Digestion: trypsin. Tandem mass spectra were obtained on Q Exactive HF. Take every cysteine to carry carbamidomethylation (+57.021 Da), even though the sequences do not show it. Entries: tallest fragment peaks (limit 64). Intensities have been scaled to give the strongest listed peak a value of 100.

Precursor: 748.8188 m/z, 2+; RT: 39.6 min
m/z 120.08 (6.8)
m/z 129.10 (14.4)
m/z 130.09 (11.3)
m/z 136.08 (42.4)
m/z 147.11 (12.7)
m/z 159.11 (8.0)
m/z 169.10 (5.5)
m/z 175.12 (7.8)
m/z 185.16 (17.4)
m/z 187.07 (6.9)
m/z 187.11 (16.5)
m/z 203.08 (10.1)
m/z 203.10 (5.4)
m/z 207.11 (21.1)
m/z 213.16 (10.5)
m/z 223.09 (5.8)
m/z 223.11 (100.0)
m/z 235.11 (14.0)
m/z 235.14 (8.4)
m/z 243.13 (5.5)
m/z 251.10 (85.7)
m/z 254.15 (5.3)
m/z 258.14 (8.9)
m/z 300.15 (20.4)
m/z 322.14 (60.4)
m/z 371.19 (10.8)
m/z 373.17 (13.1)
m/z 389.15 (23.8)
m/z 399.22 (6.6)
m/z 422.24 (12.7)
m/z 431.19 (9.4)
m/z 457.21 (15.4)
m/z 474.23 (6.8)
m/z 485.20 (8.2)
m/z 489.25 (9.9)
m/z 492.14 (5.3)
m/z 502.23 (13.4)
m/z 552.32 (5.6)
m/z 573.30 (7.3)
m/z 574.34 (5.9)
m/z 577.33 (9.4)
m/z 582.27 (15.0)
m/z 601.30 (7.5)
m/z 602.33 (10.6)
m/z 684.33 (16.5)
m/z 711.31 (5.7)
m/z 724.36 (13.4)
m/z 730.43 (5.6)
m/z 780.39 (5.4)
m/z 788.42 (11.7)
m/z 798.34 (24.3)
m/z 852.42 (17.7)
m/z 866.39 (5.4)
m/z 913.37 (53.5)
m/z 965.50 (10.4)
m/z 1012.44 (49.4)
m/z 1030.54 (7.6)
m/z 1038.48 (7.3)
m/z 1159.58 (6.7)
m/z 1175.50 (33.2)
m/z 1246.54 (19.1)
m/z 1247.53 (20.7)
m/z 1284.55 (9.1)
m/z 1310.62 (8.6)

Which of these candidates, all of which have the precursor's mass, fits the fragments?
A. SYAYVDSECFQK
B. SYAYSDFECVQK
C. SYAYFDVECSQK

Choice A (SYAYVDSECFQK). Matching the b and y ions to the spectrum gives 12 for A, 7 for B and 7 for C.

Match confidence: firm
Peak assignments: 120.08 imm F; 129.10 y1-H2O; 130.09 y1-NH3; 136.08 imm Y; 147.11 y1; 207.11 internal YA-CO; 223.11 a2; 235.11 internal YA; 251.10 b2; 258.14 y2-NH3; 322.14 b3; 422.24 y3; 457.21 a4; 485.20 b4; 492.14 internal DSEC; 582.27 y4; 711.31 y5; 798.34 y6; 913.37 y7; 1012.44 y8; 1175.50 y9; 1246.54 y10; 1247.53 y10 isotope